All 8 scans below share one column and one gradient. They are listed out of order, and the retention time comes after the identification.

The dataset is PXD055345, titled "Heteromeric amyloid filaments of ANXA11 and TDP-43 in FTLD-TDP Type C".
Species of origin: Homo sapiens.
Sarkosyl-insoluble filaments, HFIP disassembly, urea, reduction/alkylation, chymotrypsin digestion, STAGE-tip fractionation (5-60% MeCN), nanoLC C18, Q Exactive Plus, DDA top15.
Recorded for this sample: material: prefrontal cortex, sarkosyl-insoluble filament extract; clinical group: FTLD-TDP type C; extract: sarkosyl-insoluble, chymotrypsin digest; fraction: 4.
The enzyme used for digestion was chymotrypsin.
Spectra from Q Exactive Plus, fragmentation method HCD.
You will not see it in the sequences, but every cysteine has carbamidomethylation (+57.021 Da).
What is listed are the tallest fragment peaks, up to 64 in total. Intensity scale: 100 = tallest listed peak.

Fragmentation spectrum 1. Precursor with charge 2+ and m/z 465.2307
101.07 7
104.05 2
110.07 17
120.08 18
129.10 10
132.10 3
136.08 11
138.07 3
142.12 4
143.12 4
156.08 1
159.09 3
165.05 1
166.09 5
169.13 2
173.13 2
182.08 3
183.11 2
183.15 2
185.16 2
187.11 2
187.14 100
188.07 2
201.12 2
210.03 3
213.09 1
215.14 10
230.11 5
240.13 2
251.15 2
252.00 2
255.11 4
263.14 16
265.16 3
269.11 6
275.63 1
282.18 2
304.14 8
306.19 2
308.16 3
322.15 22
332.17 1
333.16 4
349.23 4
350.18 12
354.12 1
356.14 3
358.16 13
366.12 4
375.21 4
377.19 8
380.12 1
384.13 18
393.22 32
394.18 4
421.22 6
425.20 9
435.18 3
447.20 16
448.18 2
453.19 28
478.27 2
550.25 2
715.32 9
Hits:
* TIPSHMPF (95%)
Fragment matches: 166.09: y1 +F, 263.14: y2 +P, 394.18: y3 +M, 715.32: y6 +PSH, 358.16: y6 2+, 215.14: b2 +TI, 187.14: a2, 304.14: PSH-H2O internal, 322.15: PSH internal, 356.14: SHM internal, 453.19: PSHM internal, 550.25: PSHMP internal, 104.05: imm. M, 110.07: imm. H, 120.08: imm. F
Eluted at 72.3 min

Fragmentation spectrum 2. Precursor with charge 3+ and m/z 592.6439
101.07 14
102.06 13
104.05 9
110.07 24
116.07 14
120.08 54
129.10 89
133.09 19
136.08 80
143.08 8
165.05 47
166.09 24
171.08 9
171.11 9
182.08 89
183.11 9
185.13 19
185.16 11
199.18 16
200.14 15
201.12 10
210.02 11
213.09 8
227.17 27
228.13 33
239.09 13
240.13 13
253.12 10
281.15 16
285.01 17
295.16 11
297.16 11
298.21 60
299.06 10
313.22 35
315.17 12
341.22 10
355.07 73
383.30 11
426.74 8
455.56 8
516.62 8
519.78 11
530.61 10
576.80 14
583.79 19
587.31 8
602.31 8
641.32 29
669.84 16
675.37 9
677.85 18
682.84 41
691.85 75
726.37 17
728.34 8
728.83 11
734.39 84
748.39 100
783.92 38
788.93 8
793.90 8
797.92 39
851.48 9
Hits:
* RNTRNPIWNETLVY (99%)
Fragment matches: 182.08: y1 +Y, 281.15: y2 +V, 426.74: b7 2+, 519.78: b8 2+ +W, 576.80: b9 2+ +N, 641.32: b10 2+ +E, 691.85: b11 2+ +T, 748.39: b12 2+ +L, 797.92: b13 2+ +V, 682.84: b11-H2O 2+, 102.06: imm. E, 136.08: imm. Y
Eluted at 84.7 min

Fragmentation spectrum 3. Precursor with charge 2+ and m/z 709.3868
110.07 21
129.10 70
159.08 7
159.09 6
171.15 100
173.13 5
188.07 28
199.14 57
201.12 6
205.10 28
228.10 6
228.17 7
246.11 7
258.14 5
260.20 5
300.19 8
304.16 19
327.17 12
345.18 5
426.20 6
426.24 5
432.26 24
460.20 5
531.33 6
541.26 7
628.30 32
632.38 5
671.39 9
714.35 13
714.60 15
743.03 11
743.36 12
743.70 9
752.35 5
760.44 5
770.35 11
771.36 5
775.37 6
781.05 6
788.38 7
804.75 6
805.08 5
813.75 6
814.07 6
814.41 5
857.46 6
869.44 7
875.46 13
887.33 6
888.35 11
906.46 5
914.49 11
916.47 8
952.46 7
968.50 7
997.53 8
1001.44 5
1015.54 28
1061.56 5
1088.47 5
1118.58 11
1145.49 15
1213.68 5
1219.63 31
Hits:
* VVTGSVDQTVKVW (99%)
Fragment matches: 205.10: y1 +W, 304.16: y2 +V, 432.26: y3 +K, 531.33: y4 +V, 632.38: y5 +T, 760.44: y6 +Q, 875.46: y7 +D, 1061.56: y9 +SV, 1118.58: y10 +G, 1219.63: y11 +T, 199.14: b2 +VV, 300.19: b3 +T, 1213.68: b12, 426.24: b5-H2O, 869.44: b9-H2O, 968.50: b10-H2O, 171.15: a2, 159.08: TG internal, 173.13: VT-CO internal, 201.12: VT internal, 228.10: TGS-H2O internal, 228.17: VK internal, 246.11: TGS internal, 258.14: VTG internal, 345.18: VTGS internal, 159.09: imm. W
Eluted at 75.7 min

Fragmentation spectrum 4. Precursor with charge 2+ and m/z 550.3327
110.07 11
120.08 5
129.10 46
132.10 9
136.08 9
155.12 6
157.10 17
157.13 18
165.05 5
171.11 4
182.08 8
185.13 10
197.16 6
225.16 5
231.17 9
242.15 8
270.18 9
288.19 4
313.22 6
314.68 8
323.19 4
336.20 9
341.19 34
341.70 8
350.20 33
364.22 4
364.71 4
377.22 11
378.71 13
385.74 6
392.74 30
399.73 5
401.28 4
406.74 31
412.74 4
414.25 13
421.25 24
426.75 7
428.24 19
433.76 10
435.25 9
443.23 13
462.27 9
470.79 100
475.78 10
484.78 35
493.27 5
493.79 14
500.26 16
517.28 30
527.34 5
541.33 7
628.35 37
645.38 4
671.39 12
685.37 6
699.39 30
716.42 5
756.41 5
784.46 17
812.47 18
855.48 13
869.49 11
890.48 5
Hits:
* RASGAGKAIGVL (99%)
Fragment matches: 132.10: y1 +L, 231.17: y2 +V, 288.19: y3 +G, 401.28: y4 +I, 443.23: b5, 500.26: b6 +G, 628.35: b7 +K, 314.68: b7 2+, 699.39: b8 +A, 350.20: b8 2+, 812.47: b9 +I, 406.74: b9 2+, 869.49: b10 +G, 435.25: b10 2+, 484.78: b11 2+ +V, 270.18: y3-H2O, 341.19: b8-H2O 2+, 475.78: b11-H2O 2+, 671.39: a8, 541.33: prec-H2O 2+, 242.15: AIG internal, 313.22: KAI internal
Eluted at 38.9 min

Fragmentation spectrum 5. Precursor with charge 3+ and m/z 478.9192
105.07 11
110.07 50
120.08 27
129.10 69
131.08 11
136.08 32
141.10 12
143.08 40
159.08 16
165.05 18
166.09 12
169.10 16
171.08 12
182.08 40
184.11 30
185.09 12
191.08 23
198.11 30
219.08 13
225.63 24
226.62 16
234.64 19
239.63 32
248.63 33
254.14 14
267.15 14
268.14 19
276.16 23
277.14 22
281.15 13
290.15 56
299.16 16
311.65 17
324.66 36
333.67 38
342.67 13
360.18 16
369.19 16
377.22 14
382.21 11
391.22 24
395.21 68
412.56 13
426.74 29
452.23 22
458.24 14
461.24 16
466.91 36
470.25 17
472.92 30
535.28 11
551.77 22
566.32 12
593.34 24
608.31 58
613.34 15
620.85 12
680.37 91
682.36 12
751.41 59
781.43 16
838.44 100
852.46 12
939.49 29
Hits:
* RTHTTSASARALY (99%)
Fragment matches: 182.08: y1 +Y, 593.34: y5, 680.37: y6 +S, 751.41: y7 +A, 838.44: y8 +S, 939.49: y9 +T, 395.21: b3 +RTH, 198.11: b3 2+, 248.63: b4 2+ +T, 299.16: b5 2+ +T, 342.67: b6 2+ +S, 535.28: b10 2+, 461.24: y9-H2O 2+, 239.63: b4-H2O 2+, 290.15: b5-H2O 2+, 333.67: b6-H2O 2+, 369.19: b7-H2O 2+, 472.92: prec-H2O 3+, 131.08: SA-CO internal, 159.08: SA internal, 110.07: imm. H, 136.08: imm. Y
Eluted at 19.8 min

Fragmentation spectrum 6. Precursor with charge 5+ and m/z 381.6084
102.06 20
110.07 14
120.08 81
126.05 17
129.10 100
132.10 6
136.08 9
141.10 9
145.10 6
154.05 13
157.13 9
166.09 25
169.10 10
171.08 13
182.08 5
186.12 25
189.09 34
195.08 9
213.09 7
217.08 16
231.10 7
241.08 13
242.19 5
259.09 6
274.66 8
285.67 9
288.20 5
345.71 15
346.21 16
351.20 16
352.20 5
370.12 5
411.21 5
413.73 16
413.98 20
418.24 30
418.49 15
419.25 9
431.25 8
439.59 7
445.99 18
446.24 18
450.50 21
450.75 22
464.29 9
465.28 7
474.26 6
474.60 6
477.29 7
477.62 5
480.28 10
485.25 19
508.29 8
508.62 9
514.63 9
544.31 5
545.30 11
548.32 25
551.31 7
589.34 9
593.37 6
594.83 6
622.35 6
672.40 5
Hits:
* SEEELKTHISKGTLGKF (99%)
Fragment matches: 166.09: y1 +F, 351.20: y3 +GK, 464.29: y4 +L, 622.35: y6 +GT, 419.25: y8 2+ +SK, 544.31: y10 2+ +HI, 594.83: y11 2+ +T, 439.59: y12 3+ +K, 477.29: y13 3+ +L, 217.08: b2 +SE, 189.09: a2, 102.06: imm. E, 110.07: imm. H, 120.08: imm. F
Eluted at 52.7 min

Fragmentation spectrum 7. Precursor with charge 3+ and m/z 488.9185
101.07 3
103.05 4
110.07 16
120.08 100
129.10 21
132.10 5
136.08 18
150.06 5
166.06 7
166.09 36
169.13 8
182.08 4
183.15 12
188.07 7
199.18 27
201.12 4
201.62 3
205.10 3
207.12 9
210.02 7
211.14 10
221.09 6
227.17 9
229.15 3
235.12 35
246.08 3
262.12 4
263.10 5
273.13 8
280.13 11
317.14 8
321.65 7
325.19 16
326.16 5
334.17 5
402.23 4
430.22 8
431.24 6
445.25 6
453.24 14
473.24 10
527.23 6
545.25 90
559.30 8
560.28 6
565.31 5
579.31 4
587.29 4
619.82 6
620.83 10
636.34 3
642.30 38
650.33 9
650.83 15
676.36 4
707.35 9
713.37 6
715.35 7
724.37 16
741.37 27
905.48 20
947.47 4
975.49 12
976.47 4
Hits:
* RCLDPVPHPINF (99%)
Fragment matches: 166.09: y1 +F, 280.13: y2 +N, 724.37: y6, 317.14: b2 +RC, 430.22: b3 +L, 545.25: b4 +D, 273.13: b4 2+, 642.30: b5 +P, 321.65: b5 2+, 741.37: b6 +V, 975.49: b8 +PH, 650.33: b11 2+ +PIN, 262.12: y2-H2O, 263.10: y2-NH3, 473.24: y4-NH3, 707.35: y6-NH3, 527.23: b4-H2O, 402.23: a3, 713.37: a6, 183.15: PI-CO internal, 207.12: PH-CO internal, 211.14: PI internal, 235.12: PH internal, 325.19: PIN internal, 431.24: PVPH internal, 445.25: PHPI internal, 559.30: PHPIN internal, 110.07: imm. H, 120.08: imm. F, 650.83: b11 2+ iso1
Eluted at 76.9 min

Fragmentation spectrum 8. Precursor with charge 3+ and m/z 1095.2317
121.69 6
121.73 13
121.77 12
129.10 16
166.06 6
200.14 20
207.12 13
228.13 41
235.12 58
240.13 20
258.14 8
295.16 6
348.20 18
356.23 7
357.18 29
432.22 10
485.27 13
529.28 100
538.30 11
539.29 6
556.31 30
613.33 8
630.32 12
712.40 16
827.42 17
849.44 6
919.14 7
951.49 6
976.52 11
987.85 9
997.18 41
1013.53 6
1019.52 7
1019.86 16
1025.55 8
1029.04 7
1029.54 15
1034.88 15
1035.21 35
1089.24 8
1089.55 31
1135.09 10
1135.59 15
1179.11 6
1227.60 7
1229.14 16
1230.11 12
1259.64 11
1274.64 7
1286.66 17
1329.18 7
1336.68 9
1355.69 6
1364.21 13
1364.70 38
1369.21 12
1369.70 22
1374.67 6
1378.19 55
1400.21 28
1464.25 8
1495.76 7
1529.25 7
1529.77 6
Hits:
* NLEKAGVDTSPDTQKILVDSREATSVPHIY (99%)
Fragment matches: 295.16: y2 +IY, 432.22: y3 +H, 529.28: y4 +P, 1259.64: y11, 630.32: y11 2+, 1374.67: y12 +D, 1029.04: y18 2+, 1135.09: y20 2+ +PD, 1229.14: y22 2+ +TS, 1286.66: y23 2+ +D, 1364.70: y25 2+ +GV, 1400.21: y26 2+ +A, 1464.25: y27 2+ +K, 1019.52: y28 3+ +E, 228.13: b2 +NL, 357.18: b3 +E, 485.27: b4 +K, 556.31: b5 +A, 613.33: b6 +G, 712.40: b7 +V, 827.42: b8 +D, 1227.60: b12, 849.44: b16 2+, 1378.19: b26 2+, 1355.69: y25-H2O 2+, 538.30: b5-H2O, 539.29: b5-NH3, 1369.21: b26-H2O 2+, 1369.70: b26-NH3 2+, 200.14: a2, 1089.24: prec-H2O 3+, 1089.55: prec-NH3 3+, 207.12: PH-CO internal, 235.12: PH internal, 240.13: EK-H2O internal, 258.14: EK internal, 348.20: PHI internal, 356.23: KAGV internal, 1019.86: y28 3+ iso1, 1029.54: y18 2+ iso1, 1135.59: y20 2+ iso1
Eluted at 84.1 min